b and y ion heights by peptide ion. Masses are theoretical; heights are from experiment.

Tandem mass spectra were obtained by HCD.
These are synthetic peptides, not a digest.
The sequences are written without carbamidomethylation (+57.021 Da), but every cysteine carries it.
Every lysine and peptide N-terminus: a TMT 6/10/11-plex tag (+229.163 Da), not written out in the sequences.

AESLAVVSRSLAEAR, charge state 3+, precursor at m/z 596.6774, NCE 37
m/z 175.119 (29) (y1)
m/z 246.156 (100) (y2)
m/z 301.207 (5) (b1)
m/z 375.199 (2) (y3)
m/z 430.250 (7) (b2)
m/z 445.246 (2) (y8(2+))
m/z 446.236 (5) (y4)
m/z 517.282 (8) (b3)
m/z 559.320 (3) (y5)
m/z 571.840 (8) (b9(2+))
m/z 615.356 (3) (b10(2+))
m/z 630.366 (14) (b4)
m/z 646.352 (12) (y6)
m/z 671.898 (5) (b11(2+))
m/z 679.891 (7) (y13(2+))
m/z 701.403 (25) (b5)
m/z 707.417 (8) (b12(2+))
m/z 744.412 (5) (y14(2+))
m/z 771.938 (49) (b13(2+))
m/z 800.472 (12) (b6)
m/z 807.457 (8) (b14(2+))
m/z 899.540 (2) (b7)

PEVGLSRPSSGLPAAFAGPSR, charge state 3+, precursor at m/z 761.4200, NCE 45
m/z 175.119 (100) (y1)
m/z 359.204 (28) (y3)
m/z 416.225 (22) (y4)
m/z 456.266 (46) (b2)
m/z 487.262 (18) (y5)
m/z 555.334 (18) (b3)
m/z 612.355 (46) (b4)
m/z 634.331 (14) (y6)
m/z 648.859 (9) (b11(2+))
m/z 705.401 (33) (b12(2+))
m/z 725.440 (21) (b5)
m/z 753.927 (7) (b13(2+))
m/z 776.405 (14) (y8)
m/z 779.410 (6) (y16(2+))
m/z 789.446 (20) (b14(2+))
m/z 812.472 (14) (b6)
m/z 824.965 (11) (b15(2+))
m/z 873.458 (47) (y9)
m/z 898.499 (7) (b16(2+))
m/z 1054.571 (8) (b20(2+))
m/z 1130.595 (7) (y12)
m/z 1152.657 (6) (b9)
m/z 1314.680 (38) (y14)

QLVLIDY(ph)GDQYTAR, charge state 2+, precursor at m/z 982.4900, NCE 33
m/z 175.119 (41) (y1)
m/z 246.156 (13) (y2)
m/z 347.204 (15) (y3)
m/z 358.229 (87) (b1)
m/z 471.313 (84) (b2)
m/z 510.267 (10) (y4)
m/z 570.381 (100) (b3)
m/z 638.326 (93) (y5)
m/z 683.465 (67) (b4)
m/z 796.549 (32) (b5)
m/z 810.374 (7) (y7)
m/z 911.576 (50) (b6)
m/z 1053.404 (43) (y8)
m/z 1168.431 (25) (y9)
m/z 1281.515 (29) (y10)
m/z 1326.654 (27) (b9)
m/z 1394.599 (35) (y11)
m/z 1493.667 (25) (y12)
m/z 1606.751 (16) (y13)
m/z 1789.861 (6) (b13)

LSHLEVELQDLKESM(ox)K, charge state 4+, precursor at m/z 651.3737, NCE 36
m/z 284.176 (40) (b3(2+))
m/z 340.718 (27) (b4(2+))
m/z 343.254 (8) (b1)
m/z 376.276 (10) (y1)
m/z 405.240 (100) (b5(2+))
m/z 430.286 (16) (b2)
m/z 454.774 (30) (b6(2+))
m/z 519.295 (42) (b7(2+))
m/z 523.311 (3) (y2)
m/z 548.825 (7) (y5(2+))
m/z 567.345 (66) (b3)
m/z 575.837 (7) (b8(2+))
m/z 605.367 (14) (y6(2+))
m/z 610.343 (6) (y3)
m/z 622.036 (2) (b12(3+))
m/z 639.866 (3) (b9(2+))
m/z 662.881 (19) (y7(2+))
m/z 680.429 (12) (b4)
m/z 697.380 (4) (b10(2+))
m/z 726.910 (22) (y8(2+))
m/z 739.386 (5) (y4)
m/z 783.452 (18) (y9(2+))
m/z 809.472 (15) (b5)
m/z 847.974 (16) (y10(2+))
m/z 897.508 (15) (y11(2+))
m/z 908.540 (5) (b6)
m/z 962.029 (7) (y12(2+))
m/z 1037.583 (8) (b7)
m/z 1150.667 (2) (b8)
m/z 1278.725 (1) (b9)

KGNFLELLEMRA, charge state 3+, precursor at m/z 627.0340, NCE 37
m/z 246.156 (3) (y2)
m/z 294.218 (6) (b1(2+))
m/z 322.728 (5) (b2(2+))
m/z 377.197 (46) (y3)
m/z 379.750 (23) (b3(2+))
m/z 453.284 (33) (b4(2+))
m/z 506.239 (6) (y4)
m/z 509.826 (30) (b5(2+))
m/z 574.347 (100) (b6(2+))
m/z 619.323 (11) (y5)
m/z 630.889 (64) (b7(2+))
m/z 687.431 (23) (b8(2+))
m/z 732.407 (19) (y6)
m/z 751.953 (38) (b9(2+))
m/z 758.492 (3) (b3)
m/z 817.473 (6) (b10(2+))
m/z 974.534 (8) (y8)
m/z 1121.602 (6) (y9)
m/z 1147.688 (5) (b6)
m/z 1292.667 (6) (y11)

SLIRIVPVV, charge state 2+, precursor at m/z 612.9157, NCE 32
m/z 118.086 (4) (y1)
m/z 217.155 (4) (y2)
m/z 314.207 (81) (y3)
m/z 317.202 (15) (b1)
m/z 350.239 (31) (b4(2+))
m/z 398.276 (13) (y7(2+))
m/z 406.781 (20) (b5(2+))
m/z 413.276 (7) (y4)
m/z 430.286 (11) (b2)
m/z 456.316 (80) (b6(2+))
m/z 504.842 (35) (b7(2+))
m/z 543.370 (9) (b3)
m/z 554.376 (100) (b8(2+))
m/z 682.461 (33) (y6)
m/z 699.471 (4) (b4)
m/z 795.545 (43) (y7)
m/z 812.556 (6) (b5)
m/z 908.629 (11) (y8)
m/z 911.624 (30) (b6)

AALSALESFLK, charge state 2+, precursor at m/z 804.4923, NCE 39
m/z 301.207 (65) (b1)
m/z 372.244 (100) (b2)
m/z 376.276 (89) (y1)
m/z 485.328 (66) (b3)
m/z 489.360 (40) (y2)
m/z 572.361 (52) (b4)
m/z 636.428 (22) (y3)
m/z 643.398 (54) (b5)
m/z 723.460 (46) (y4)
m/z 756.482 (37) (b6)
m/z 852.503 (29) (y5)
m/z 885.524 (36) (b7)
m/z 965.587 (20) (y6)
m/z 972.556 (22) (b8)
m/z 1036.624 (15) (y7)
m/z 1119.625 (7) (b9)
m/z 1123.656 (29) (y8)
m/z 1232.709 (11) (b10)
m/z 1236.740 (11) (y9)
m/z 1307.777 (12) (y10)

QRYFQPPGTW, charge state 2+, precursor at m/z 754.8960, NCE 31
m/z 205.097 (9) (y1)
m/z 306.145 (8) (y2)
m/z 358.229 (4) (b1)
m/z 460.219 (13) (y4)
m/z 476.764 (25) (b5(2+))
m/z 514.330 (5) (b2)
m/z 525.290 (37) (b6(2+))
m/z 557.272 (100) (y5)
m/z 573.817 (8) (b7(2+))
m/z 602.327 (16) (b8(2+))
m/z 652.851 (22) (b9(2+))
m/z 677.393 (3) (b3)
m/z 824.462 (17) (b4)
m/z 952.520 (88) (b5)
m/z 1049.573 (4) (b6)
m/z 1151.563 (3) (y9)
m/z 1203.647 (8) (b8)
m/z 1304.695 (4) (b9)

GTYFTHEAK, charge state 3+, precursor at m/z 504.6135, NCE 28
m/z 357.211 (75) (y4(2+))
m/z 376.276 (35) (y1)
m/z 407.735 (12) (y5(2+))
m/z 447.313 (97) (y2)
m/z 468.742 (45) (b6(2+))
m/z 533.264 (71) (b7(2+))
m/z 551.303 (59) (b3)
m/z 568.782 (13) (b8(2+))
m/z 576.355 (100) (y3)
m/z 698.371 (31) (b4)
m/z 713.414 (12) (y4)
m/z 799.419 (75) (b5)

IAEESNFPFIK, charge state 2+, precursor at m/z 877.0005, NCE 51
m/z 343.254 (100) (b1)
m/z 376.276 (49) (y1)
m/z 414.291 (62) (b2)
m/z 489.360 (18) (y2)
m/z 543.334 (63) (b3)
m/z 636.428 (7) (y3)
m/z 672.377 (46) (b4)
m/z 733.481 (10) (y4)
m/z 759.409 (27) (b5)
m/z 873.452 (24) (b6)
m/z 1020.520 (1) (b7)

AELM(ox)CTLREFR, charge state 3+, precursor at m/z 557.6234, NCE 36
m/z 175.119 (36) (y1)
m/z 301.207 (9) (b1)
m/z 304.169 (3) (y4(2+))
m/z 322.187 (100) (y2)
m/z 360.711 (6) (y5(2+))
m/z 411.235 (6) (y6(2+))
m/z 430.250 (53) (b2)
m/z 451.230 (14) (y3)
m/z 491.250 (9) (y7(2+))
m/z 543.334 (58) (b3)
m/z 607.331 (2) (y4)
m/z 610.820 (5) (b8(2+))
m/z 621.310 (3) (y9(2+))
m/z 675.341 (16) (b9(2+))
m/z 690.369 (13) (b4)
m/z 748.876 (4) (b10(2+))
m/z 850.400 (2) (b5)
m/z 981.493 (1) (y7)
m/z 1064.532 (2) (b7)
m/z 1128.529 (4) (y8)